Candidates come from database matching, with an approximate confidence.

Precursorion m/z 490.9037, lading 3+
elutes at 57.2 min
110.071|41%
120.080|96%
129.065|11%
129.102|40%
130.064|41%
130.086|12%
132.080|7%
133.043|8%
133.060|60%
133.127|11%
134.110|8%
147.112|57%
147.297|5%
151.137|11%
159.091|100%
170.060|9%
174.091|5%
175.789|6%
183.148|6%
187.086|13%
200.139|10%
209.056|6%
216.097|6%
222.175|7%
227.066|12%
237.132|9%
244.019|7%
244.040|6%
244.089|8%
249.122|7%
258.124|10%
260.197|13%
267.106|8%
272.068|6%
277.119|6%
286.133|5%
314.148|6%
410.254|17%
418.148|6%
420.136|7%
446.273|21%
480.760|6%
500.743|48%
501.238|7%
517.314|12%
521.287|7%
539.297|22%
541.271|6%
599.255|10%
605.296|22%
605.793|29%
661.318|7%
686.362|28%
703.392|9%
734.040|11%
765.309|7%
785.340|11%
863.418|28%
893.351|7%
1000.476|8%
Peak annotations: 147.11 is y1 +K; 260.20 is y2 +L; 446.27 is y3 +W; 517.31 is y4 +A; 703.39 is y5 +W; 863.42 is y6 +C(+57.02); 1000.48 is y7 +H; 500.74 is y7²⁺; 244.09 is b2 +DQ; 129.10 is y1-H2O; 130.09 is y1-NH3; 686.36 is y5-NH3; 605.79 is y9-NH3²⁺; 227.07 is b2-NH3; 216.10 is a2; 237.13 is int. VH; 258.12 is int. WA; 110.07 is immonium H; 133.04 is immonium C(cam); 159.09 is immonium W
Candidates, best first:
* DQQVHC(+57.02)WAWLK (0.99)
Mods: carbamidomethylation on C6; Molecular formula: C67H95N19O17S; Cleavages seen: 8 of 10; Species: Homo sapiens; Precursor neutral mass: 1469.689 Da; Stretches of unproven order: D1-Q2, Q3-V4

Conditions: The analysed material came from Homo sapiens. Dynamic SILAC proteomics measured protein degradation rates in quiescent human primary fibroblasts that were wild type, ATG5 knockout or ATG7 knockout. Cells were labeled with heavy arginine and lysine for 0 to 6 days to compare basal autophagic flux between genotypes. Spectra were acquired by HCD fragmentation.